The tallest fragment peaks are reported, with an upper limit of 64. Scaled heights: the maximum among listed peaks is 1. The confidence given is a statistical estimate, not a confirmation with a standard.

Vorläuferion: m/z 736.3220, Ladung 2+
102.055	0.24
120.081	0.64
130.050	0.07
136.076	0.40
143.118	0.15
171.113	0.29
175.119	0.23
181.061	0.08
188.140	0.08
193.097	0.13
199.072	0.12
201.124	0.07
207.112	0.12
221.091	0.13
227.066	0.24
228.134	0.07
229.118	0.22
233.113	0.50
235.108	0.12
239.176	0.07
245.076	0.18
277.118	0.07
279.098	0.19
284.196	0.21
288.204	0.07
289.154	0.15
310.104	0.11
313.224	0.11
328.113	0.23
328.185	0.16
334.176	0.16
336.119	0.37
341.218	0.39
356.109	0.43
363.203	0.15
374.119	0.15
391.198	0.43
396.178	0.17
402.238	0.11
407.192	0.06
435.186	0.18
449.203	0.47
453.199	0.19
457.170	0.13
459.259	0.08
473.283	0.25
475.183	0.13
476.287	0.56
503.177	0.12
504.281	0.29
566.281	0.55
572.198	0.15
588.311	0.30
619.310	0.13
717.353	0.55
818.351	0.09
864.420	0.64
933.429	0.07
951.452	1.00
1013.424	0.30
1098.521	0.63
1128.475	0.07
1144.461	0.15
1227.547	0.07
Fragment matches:
175.119 → y1
288.204 → y2
473.283 → y4
588.311 → y5
717.353 → y6
864.420 → y7
951.452 → y8
1098.521 → y9
245.076 → b2
374.119 → b3
227.066 → b2-H2O
356.109 → b3-H2O
503.177 → b4-H2O
102.055 → a1
120.081 → Imm-F
Candidates, best first:
#1 EN(deam)EFSFEDNAIR (0.99)
Mods: deamidation on N2; Calculated monoisotopic mass: 1470.6263 Da; Mass error: +2.1 ppm; Intensity explained: 38%; Observed mass: 1470.629 Da; Order taken from the database: E1-N2, N9-A10

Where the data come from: Source organism: Homo sapiens. Sample details: strain: MCF7; material: cell line. The protease here was trypsin. Note that fragmentation was by HCD.